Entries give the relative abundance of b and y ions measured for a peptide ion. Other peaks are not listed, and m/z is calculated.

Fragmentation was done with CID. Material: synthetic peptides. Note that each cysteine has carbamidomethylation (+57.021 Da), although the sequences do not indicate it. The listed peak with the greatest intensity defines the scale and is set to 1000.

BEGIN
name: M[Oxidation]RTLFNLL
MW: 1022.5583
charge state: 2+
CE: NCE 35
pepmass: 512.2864
mass & Abund & Ion \\
245.186 & 50 & y2 \\
304.144 & 20 & b2 \\
359.229 & 30 & y3 \\
390.197 & 80 & b6++ \\
438.769 & 100 & y7++ \\
446.739 & 1000 & b7++ \\
518.276 & 20 & b4 \\
665.344 & 80 & b5 \\
720.429 & 10 & y6 \\
779.387 & 160 & b6 \\
892.471 & 70 & b7 \\
END

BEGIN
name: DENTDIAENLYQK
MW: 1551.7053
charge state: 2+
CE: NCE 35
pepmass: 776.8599
mass & Abund & Ion \\
245.077 & 30 & b2 \\
275.171 & 90 & y2 \\
359.120 & 30 & b3 \\
438.235 & 430 & y3 \\
460.167 & 100 & b4 \\
551.319 & 140 & y4 \\
575.194 & 190 & b5 \\
654.825 & 180 & y11++ \\
665.362 & 340 & y5 \\
688.278 & 400 & b6 \\
719.346 & 30 & y12++ \\
759.316 & 510 & b7 \\
794.404 & 350 & y6 \\
865.441 & 1000 & y7 \\
888.358 & 170 & b8 \\
978.525 & 320 & y8 \\
1002.401 & 60 & b9 \\
1093.552 & 230 & y9 \\
1115.485 & 380 & b10 \\
1194.600 & 90 & y10 \\
1278.548 & 180 & b11 \\
1308.643 & 30 & y11 \\
1406.607 & 160 & b12 \\
END

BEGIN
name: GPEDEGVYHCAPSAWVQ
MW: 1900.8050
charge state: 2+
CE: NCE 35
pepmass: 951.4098
mass & Abund & Ion \\
399.151 & 40 & b4 \\
432.224 & 50 & y3 \\
503.261 & 10 & y4 \\
528.194 & 20 & b5 \\
585.215 & 10 & b6 \\
656.767 & 20 & b12++ \\
684.284 & 30 & b7 \\
687.346 & 260 & y6 \\
700.283 & 20 & b13++ \\
735.801 & 60 & b14++ \\
752.338 & 10 & y13++ \\
758.383 & 50 & y7 \\
809.851 & 20 & y14++ \\
828.841 & 350 & b15++ \\
847.347 & 50 & b8 \\
874.373 & 10 & y15++ \\
878.375 & 1000 & b16++ \\
918.414 & 100 & y8 \\
922.899 & 30 & y16++ \\
984.406 & 70 & b9 \\
1055.473 & 100 & y9 \\
1144.436 & 60 & b10 \\
1215.474 & 530 & b11 \\
1218.536 & 120 & y10 \\
1312.526 & 50 & b12 \\
1317.604 & 20 & y11 \\
1374.626 & 60 & y12 \\
1399.558 & 50 & b13 \\
1470.595 & 250 & b14 \\
1503.669 & 40 & y13 \\
1618.695 & 10 & y14 \\
1656.675 & 180 & b15 \\
1755.743 & 50 & b16 \\
END

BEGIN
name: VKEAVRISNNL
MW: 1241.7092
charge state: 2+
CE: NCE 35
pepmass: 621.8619
mass & Abund & Ion \\
228.171 & 160 & b2 \\
246.145 & 40 & y2 \\
342.214 & 10 & b6++ \\
357.213 & 170 & b3 \\
358.706 & 20 & y6++ \\
360.188 & 40 & y3 \\
398.756 & 10 & b7++ \\
428.250 & 70 & b4 \\
442.272 & 20 & b8++ \\
443.759 & 20 & y8++ \\
447.220 & 60 & y4 \\
499.293 & 90 & b9++ \\
508.280 & 20 & y9++ \\
527.319 & 100 & b5 \\
556.315 & 670 & b10++ \\
560.304 & 90 & y5 \\
572.328 & 430 & y10++ \\
683.420 & 190 & b6 \\
716.405 & 310 & y6 \\
796.504 & 210 & b7 \\
815.473 & 190 & y7 \\
883.536 & 110 & b8 \\
886.510 & 380 & y8 \\
997.579 & 140 & b9 \\
1015.553 & 1000 & y9 \\
END

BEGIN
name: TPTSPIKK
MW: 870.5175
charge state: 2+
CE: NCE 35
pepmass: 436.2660
mass & Abund & Ion \\
147.113 & 138 & y1 \\
199.108 & 253 & b2 \\
275.208 & 57 & y2 \\
300.155 & 46 & b3 \\
337.216 & 195 & y6++ \\
363.213 & 46 & b7++ \\
385.742 & 1000 & y7++ \\
387.187 & 149 & b4 \\
388.292 & 57 & y3 \\
484.240 & 46 & b5 \\
485.345 & 253 & y4 \\
572.377 & 276 & y5 \\
597.324 & 138 & b6 \\
673.424 & 483 & y6 \\
725.419 & 253 & b7 \\
770.477 & 34 & y7 \\
END

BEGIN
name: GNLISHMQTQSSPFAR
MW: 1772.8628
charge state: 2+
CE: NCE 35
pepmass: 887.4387
mass & Abund & Ion \\
285.156 & 68 & b3 \\
393.224 & 34 & y3 \\
398.240 & 34 & b4 \\
441.219 & 17 & b8++ \\
447.227 & 17 & y8++ \\
485.272 & 34 & b5 \\
490.277 & 322 & y4 \\
491.742 & 85 & b9++ \\
511.257 & 34 & y9++ \\
576.777 & 51 & y10++ \\
577.309 & 254 & y5 \\
599.288 & 34 & b11++ \\
622.331 & 203 & b6 \\
642.804 & 34 & b12++ \\
645.306 & 390 & y11++ \\
664.341 & 339 & y6 \\
688.822 & 390 & y12++ \\
691.330 & 34 & b13++ \\
745.364 & 203 & y13++ \\
753.371 & 373 & b7 \\
764.864 & 102 & b14++ \\
792.400 & 271 & y7 \\
800.383 & 119 & b15++ \\
801.906 & 271 & y14++ \\
858.928 & 593 & y15++ \\
881.430 & 51 & b8 \\
893.448 & 441 & y8 \\
982.477 & 85 & b9 \\
1021.506 & 695 & y9 \\
1110.536 & 220 & b10 \\
1152.547 & 932 & y10 \\
1197.568 & 169 & b11 \\
1284.600 & 186 & b12 \\
1289.606 & 458 & y11 \\
1376.638 & 1000 & y12 \\
1489.722 & 85 & y13 \\
1528.721 & 51 & b14 \\
1599.758 & 102 & b15 \\
END

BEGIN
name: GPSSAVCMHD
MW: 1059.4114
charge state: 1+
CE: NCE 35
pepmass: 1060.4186
mass & Abund & Ion \\
400.183 & 10 & b5 \\
402.144 & 30 & y3 \\
499.251 & 10 & b6 \\
562.175 & 280 & y4 \\
659.282 & 30 & b7 \\
661.243 & 120 & y5 \\
732.280 & 50 & y6 \\
790.322 & 110 & b8 \\
819.312 & 220 & y7 \\
906.344 & 250 & y8 \\
927.381 & 1000 & b9 \\
1003.397 & 40 & y9 \\
END

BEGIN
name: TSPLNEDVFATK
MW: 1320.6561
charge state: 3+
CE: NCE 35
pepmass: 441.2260
mass & Abund & Ion \\
147.113 & 20 & y1 \\
189.087 & 260 & b2 \\
233.637 & 130 & y4++ \\
248.160 & 20 & y2 \\
283.171 & 80 & y5++ \\
319.198 & 100 & y3 \\
340.684 & 50 & y6++ \\
399.224 & 240 & b4 \\
405.206 & 80 & y7++ \\
462.227 & 70 & y8++ \\
466.266 & 730 & y4 \\
513.267 & 240 & b5 \\
565.334 & 270 & y5 \\
567.295 & 1000 & y10++ \\
610.812 & 30 & y11++ \\
642.309 & 60 & b6 \\
680.361 & 240 & y6 \\
757.336 & 470 & b7 \\
809.404 & 30 & y7 \\
856.405 & 130 & b8 \\
END

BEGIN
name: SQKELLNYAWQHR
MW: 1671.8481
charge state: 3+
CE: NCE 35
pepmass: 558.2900
mass & Abund & Ion \\
175.119 & 98 & y1 \\
216.098 & 118 & b2 \\
312.178 & 177 & y2 \\
313.662 & 137 & y4++ \\
344.193 & 39 & b3 \\
349.180 & 78 & y5++ \\
350.205 & 78 & b6++ \\
407.227 & 39 & b7++ \\
430.712 & 157 & y6++ \\
440.236 & 274 & y3 \\
473.235 & 98 & b4 \\
487.733 & 196 & y7++ \\
488.759 & 98 & b8++ \\
524.277 & 157 & b9++ \\
544.275 & 137 & y8++ \\
586.320 & 59 & b5 \\
600.817 & 118 & y9++ \\
617.317 & 39 & b10++ \\
626.316 & 608 & y4 \\
665.339 & 392 & y10++ \\
681.346 & 59 & b11++ \\
697.353 & 314 & y5 \\
699.404 & 118 & b6 \\
729.386 & 1000 & y11++ \\
749.875 & 59 & b12++ \\
813.446 & 157 & b7 \\
860.416 & 98 & y6 \\
974.459 & 39 & y7 \\
976.510 & 39 & b8 \\
1047.547 & 39 & b9 \\
END

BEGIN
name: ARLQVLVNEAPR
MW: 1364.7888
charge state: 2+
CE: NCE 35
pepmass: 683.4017
mass & Abund & Ion \\
228.146 & 69 & b2 \\
272.172 & 83 & y2 \\
341.230 & 111 & b3 \\
343.209 & 486 & y3 \\
399.727 & 42 & y7++ \\
449.261 & 42 & y8++ \\
469.288 & 111 & b4 \\
472.251 & 83 & y4 \\
512.301 & 97 & b9++ \\
513.291 & 56 & y9++ \\
547.819 & 208 & b10++ \\
568.357 & 236 & b5 \\
569.833 & 153 & y10++ \\
586.294 & 347 & y5 \\
596.346 & 181 & b11++ \\
647.883 & 236 & y11++ \\
780.509 & 264 & b7 \\
798.447 & 514 & y7 \\
894.552 & 153 & b8 \\
897.515 & 319 & y8 \\
1023.595 & 1000 & b9 \\
1025.574 & 153 & y9 \\
1094.632 & 556 & b10 \\
1138.658 & 417 & y10 \\
1191.684 & 167 & b11 \\
END

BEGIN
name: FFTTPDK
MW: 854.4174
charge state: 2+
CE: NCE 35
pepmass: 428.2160
mass & Abund & Ion \\
147.113 & 20 & y1 \\
295.144 & 410 & b2 \\
354.682 & 10 & y6++ \\
359.193 & 60 & y3 \\
396.192 & 70 & b3 \\
460.240 & 70 & y4 \\
497.239 & 10 & b4 \\
561.288 & 1000 & y5 \\
708.356 & 60 & y6 \\
709.319 & 40 & b6 \\
END